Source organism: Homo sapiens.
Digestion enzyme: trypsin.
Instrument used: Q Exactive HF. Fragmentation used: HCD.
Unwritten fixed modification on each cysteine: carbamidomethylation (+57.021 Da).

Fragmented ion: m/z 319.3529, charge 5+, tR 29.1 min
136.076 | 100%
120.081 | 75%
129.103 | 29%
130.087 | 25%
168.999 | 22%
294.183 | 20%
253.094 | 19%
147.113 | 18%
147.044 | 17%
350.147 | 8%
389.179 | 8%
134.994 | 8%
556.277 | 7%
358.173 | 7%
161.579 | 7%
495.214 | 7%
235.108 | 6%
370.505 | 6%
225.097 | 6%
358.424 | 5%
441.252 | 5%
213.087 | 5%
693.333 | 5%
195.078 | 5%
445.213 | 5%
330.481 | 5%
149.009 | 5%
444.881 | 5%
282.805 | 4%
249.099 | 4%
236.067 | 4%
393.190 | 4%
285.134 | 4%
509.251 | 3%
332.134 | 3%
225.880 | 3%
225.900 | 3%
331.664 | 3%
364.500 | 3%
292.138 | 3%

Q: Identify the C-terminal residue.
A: That is lysine (K).

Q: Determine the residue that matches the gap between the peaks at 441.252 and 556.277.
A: Spacing 115.025 -> aspartate (D), residue mass 115.027.

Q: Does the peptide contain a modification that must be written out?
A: No modification to report.

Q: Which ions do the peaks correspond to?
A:
- 120.08: imm. F
- 129.10: y1-H2O
- 130.09: y1-NH3
- 136.08: imm. Y
- 147.11: y1
- 213.09: internal PD
- 225.10: internal DH-CO
- 253.09: internal DH
- 294.18: y2
- 350.15: internal PDH
- 441.25: y3
- 444.88: y10+++
- 445.21: y10+++ isotope
- 509.25: internal KQHD
- 556.28: y4
- 693.33: y5

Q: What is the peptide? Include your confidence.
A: YPDHMKQHDFFK, probability 99%

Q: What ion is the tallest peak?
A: For m/z 136.076, the assignment is imm. Y: the immonium ion of tyrosine.

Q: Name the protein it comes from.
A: Green fluorescent protein (GFP, P42212, Aequorea victoria), residues 74 to 85.

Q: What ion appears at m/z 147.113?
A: m/z 147.113 is labelled y1, which refers to the last residue (K), charge 1+.

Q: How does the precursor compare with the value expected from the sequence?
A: Calculated m/z 319.3521 implies an error of +2.5 ppm.